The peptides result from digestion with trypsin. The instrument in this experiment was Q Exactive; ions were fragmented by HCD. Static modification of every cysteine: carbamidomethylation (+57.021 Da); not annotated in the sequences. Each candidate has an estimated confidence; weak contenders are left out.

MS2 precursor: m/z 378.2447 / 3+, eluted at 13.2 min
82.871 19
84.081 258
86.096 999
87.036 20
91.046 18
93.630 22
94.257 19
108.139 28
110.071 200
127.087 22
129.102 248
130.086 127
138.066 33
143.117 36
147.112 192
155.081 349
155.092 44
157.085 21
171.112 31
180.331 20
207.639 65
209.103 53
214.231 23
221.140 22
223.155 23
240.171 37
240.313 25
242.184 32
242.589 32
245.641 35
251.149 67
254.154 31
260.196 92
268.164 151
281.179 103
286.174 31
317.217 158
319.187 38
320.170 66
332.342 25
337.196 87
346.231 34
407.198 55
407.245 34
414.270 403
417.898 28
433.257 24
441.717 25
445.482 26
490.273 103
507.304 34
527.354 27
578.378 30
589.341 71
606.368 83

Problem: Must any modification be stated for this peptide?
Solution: No, none to report.

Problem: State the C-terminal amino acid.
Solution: It is lysine (K).

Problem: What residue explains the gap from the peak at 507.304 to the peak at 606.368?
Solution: A difference of 99.064 is observed; it matches valine (V), residue mass 99.068.

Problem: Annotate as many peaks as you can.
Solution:
147.112 y1 +K
260.196 y2 +L
317.217 y3 +G
414.270 y4 +P
207.639 y4(2+)
527.354 y5 +I
337.196 b3 +KAH
507.304 b5 +LG
254.154 b5(2+)
606.368 b6 +V
129.102 y1-H2O
130.086 y1-NH3
242.184 y2-H2O
319.187 b3-H2O
320.170 b3-NH3
433.257 b4-NH3
490.273 b5-NH3
245.641 b5-NH3(2+)
589.341 b6-NH3
578.378 a6
127.087 internal-PG-CO
143.117 internal-LG-CO
155.081 internal-PG
171.112 internal-LG
209.103 internal-AH
223.155 internal-HL-CO
251.149 internal-HL
268.164 internal-IPG
84.081 imm(K-NH3)
86.096 imm(L/I)
110.071 imm(H)

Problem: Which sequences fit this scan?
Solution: KAHLGVIPGLK
Certainty: confident, 99%

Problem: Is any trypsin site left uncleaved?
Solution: 1 altogether: after K1.